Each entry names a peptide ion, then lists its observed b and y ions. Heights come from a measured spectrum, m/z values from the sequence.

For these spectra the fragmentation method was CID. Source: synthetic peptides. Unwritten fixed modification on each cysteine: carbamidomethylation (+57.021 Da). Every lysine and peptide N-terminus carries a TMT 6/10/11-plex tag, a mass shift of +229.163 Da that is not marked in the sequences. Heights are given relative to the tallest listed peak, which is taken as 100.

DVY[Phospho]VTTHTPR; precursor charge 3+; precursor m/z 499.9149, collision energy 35
(175.12, 60) "y1"
(187.11, 3) "y3^2"
(255.64, 75) "y4^2"
(272.17, 68) "y2"
(306.17, 49) "y5^2"
(345.20, 30) "b1"
(356.69, 44) "y6^2"
(373.22, 96) "y3"
(406.22, 11) "y7^2"
(444.27, 100) "b2"
(510.28, 85) "y4"
(527.74, 26) "y8^2"
(563.26, 39) "b7^2"
(577.27, 29) "y9^2"
(611.33, 80) "y5"
(613.79, 33) "b8^2"
(662.31, 43) "b9^2"
(687.30, 88) "b3"
(712.37, 50) "y6"
(786.36, 72) "b4"
(811.44, 6) "y7"
(887.41, 28) "b5"
(988.46, 7) "b6"

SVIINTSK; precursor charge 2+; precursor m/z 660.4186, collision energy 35
(317.20, 27) "b1"
(376.28, 39) "y1"
(416.27, 53) "b2"
(463.31, 21) "y2"
(502.32, 2) "y7^2"
(529.35, 77) "b3"
(564.36, 29) "y3"
(642.44, 100) "b4"
(678.40, 54) "y4"
(756.48, 22) "b5"
(791.48, 65) "y5"
(857.53, 12) "b6"
(904.57, 59) "y6"
(944.56, 11) "b7"
(1003.63, 20) "y7"

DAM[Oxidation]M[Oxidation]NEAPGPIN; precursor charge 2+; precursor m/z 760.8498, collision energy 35
(343.20, 3) "y3"
(497.27, 76) "y5"
(568.31, 9) "y6"
(710.31, 2) "b4"
(953.39, 11) "b6"
(1024.43, 100) "b7"
(1178.50, 3) "b9"

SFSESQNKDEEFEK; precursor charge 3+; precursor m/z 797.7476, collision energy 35
(317.20, 4) "b1"
(376.28, 15) "y1"
(464.27, 5) "b2"
(505.32, 8) "y2"
(551.30, 4) "b3"
(652.39, 23) "y3"
(680.35, 15) "b4"
(683.87, 11) "b8^2"
(691.88, 14) "y7^2"
(741.39, 100) "b9^2"
(748.90, 12) "y8^2"
(767.38, 5) "b5"
(781.43, 13) "y4"
(805.91, 7) "b10^2"
(812.93, 2) "y9^2"
(856.45, 22) "y10^2"
(870.43, 17) "b11^2"
(895.44, 5) "b6"
(910.47, 35) "y5"
(920.97, 4) "y11^2"
(943.96, 6) "b12^2"
(964.49, 15) "y12^2"
(1008.48, 27) "b13^2"
(1009.48, 10) "b7"
(1025.50, 11) "y6"
(1038.02, 17) "y13^2"
(1481.76, 2) "b9"

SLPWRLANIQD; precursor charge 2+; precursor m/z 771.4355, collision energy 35
(262.10, 2) "y2"
(317.20, 19) "b1"
(430.29, 28) "b2"
(435.26, 8) "b5^2"
(491.81, 3) "b6^2"
(527.34, 8) "b3"
(584.35, 49) "b8^2"
(613.34, 1) "y10^2"
(640.89, 25) "b9^2"
(673.35, 2) "y6"
(704.92, 100) "b10^2"
(713.42, 41) "b4"
(829.45, 4) "y7"
(869.52, 5) "b5"
(982.60, 3) "b6"
(1015.53, 4) "y8"
(1053.64, 8) "b7"
(1112.58, 63) "y9"
(1167.68, 10) "b8"
(1225.67, 12) "y10"
(1280.77, 10) "b9"

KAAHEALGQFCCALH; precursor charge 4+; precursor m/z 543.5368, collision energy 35
(156.08, 3) "y1"
(269.16, 2) "y2"
(289.53, 3) "b4^3"
(330.63, 5) "y5^2"
(332.54, 26) "b5^3"
(340.20, 4) "y3"
(356.22, 66) "b6^3"
(365.25, 4) "b3^2"
(393.91, 33) "b7^3"
(404.17, 12) "y6^2"
(412.92, 32) "b8^3"
(433.78, 15) "b4^2"
(455.61, 100) "b9^3"
(468.20, 5) "y7^2"
(496.71, 11) "y8^2"
(498.31, 22) "b5^2"
(500.23, 17) "y4"
(505.23, 46) "y13^3"
(528.91, 6) "y14^3"
(533.82, 56) "b6^2"
(553.25, 6) "y9^2"
(557.97, 6) "b11^3"
(588.77, 2) "y10^2"
(590.37, 41) "b7^2"
(611.32, 7) "b12^3"
(618.88, 35) "b8^2"
(635.00, 17) "b13^3"
(653.29, 4) "y11^2"
(658.47, 1) "b2"
(660.26, 35) "y5"
(672.69, 8) "b14^3"
(682.91, 64) "b9^2"
(729.50, 1) "b3"
(756.44, 13) "b10^2"
(757.34, 3) "y13^2"
(807.33, 36) "y6"
(836.46, 2) "b11^2"
(935.39, 4) "y7"
(951.99, 3) "b13^2"
(992.41, 12) "y8"
(1105.49, 3) "y9"

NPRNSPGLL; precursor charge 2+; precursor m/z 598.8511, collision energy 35
(245.19, 4) "y2"
(344.21, 59) "b1"
(356.21, 17) "b4^2"
(399.26, 28) "y4"
(399.72, 44) "b5^2"
(441.27, 5) "b2"
(448.25, 4) "b6^2"
(476.76, 62) "b7^2"
(486.29, 18) "y5"
(533.30, 100) "b8^2"
(711.41, 6) "b4"
(756.44, 3) "y7"
(798.44, 14) "b5"
(853.49, 98) "y8"
(952.52, 10) "b7"
(1065.60, 5) "b8"

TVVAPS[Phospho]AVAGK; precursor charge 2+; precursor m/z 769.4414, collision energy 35
(331.22, 10) "b1"
(376.28, 13) "y1"
(430.29, 23) "b2"
(433.30, 13) "y2"
(504.33, 24) "y3"
(505.27, 7) "y8^2"
(529.35, 44) "b3"
(554.80, 1) "y9^2"
(600.39, 100) "b4"
(603.40, 8) "y4"
(604.34, 5) "y10^2"
(674.44, 35) "y5"
(697.44, 5) "b5"
(841.44, 27) "y6"
(864.44, 2) "b6"
(935.48, 3) "b7"
(938.49, 28) "y7"
(1009.53, 13) "y8"
(1034.55, 9) "b8"
(1105.59, 4) "b9"
(1108.60, 11) "y9"
(1162.61, 5) "b10"
(1207.66, 3) "y10"

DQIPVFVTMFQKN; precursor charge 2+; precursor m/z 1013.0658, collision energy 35
(345.20, 17) "b1"
(473.26, 41) "b2"
(490.32, 6) "y2"
(586.34, 56) "b3"
(618.38, 6) "y3"
(683.39, 4) "b4"
(765.45, 11) "y4"
(782.46, 14) "b5"
(896.49, 9) "y5"
(929.53, 13) "b6"
(947.04, 24) "b12^2"
(997.53, 14) "y6"
(1028.60, 7) "b7"
(1096.60, 10) "y7"
(1129.65, 5) "b8"
(1243.67, 18) "y8"
(1260.69, 3) "b9"
(1342.74, 3) "y9"
(1407.75, 3) "b10"
(1439.79, 100) "y10"
(1535.81, 4) "b11"
(1552.88, 7) "y11"
(1680.93, 5) "y12"

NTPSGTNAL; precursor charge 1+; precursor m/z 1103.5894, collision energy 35
(344.21, 10) "b1"
(445.26, 39) "b2"
(542.31, 1) "b3"
(629.35, 16) "b4"
(659.34, 36) "y7"
(686.37, 13) "b5"
(760.38, 20) "y8"
(787.41, 30) "b6"
(901.46, 72) "b7"
(972.49, 100) "b8"

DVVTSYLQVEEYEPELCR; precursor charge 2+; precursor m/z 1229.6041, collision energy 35
(345.20, 8) "b1"
(444.27, 25) "b2"
(448.23, 10) "y3"
(543.33, 37) "b3"
(577.28, 1) "y4"
(644.38, 22) "b4"
(674.33, 100) "y5"
(731.41, 26) "b5"
(803.37, 17) "y6"
(864.40, 1) "y13^2"
(894.48, 39) "b6"
(966.43, 48) "y7"
(1007.56, 59) "b7"
(1095.48, 48) "y8"
(1135.62, 66) "b8"
(1234.69, 30) "b9"
(1323.59, 50) "y10"
(1363.73, 33) "b10"
(1451.65, 33) "y11"
(1492.77, 29) "b11"
(1564.73, 50) "y12"
(1655.84, 18) "b12"
(1727.79, 25) "y13"
(1784.88, 46) "b13"
(1814.83, 30) "y14"
(1915.87, 39) "y15"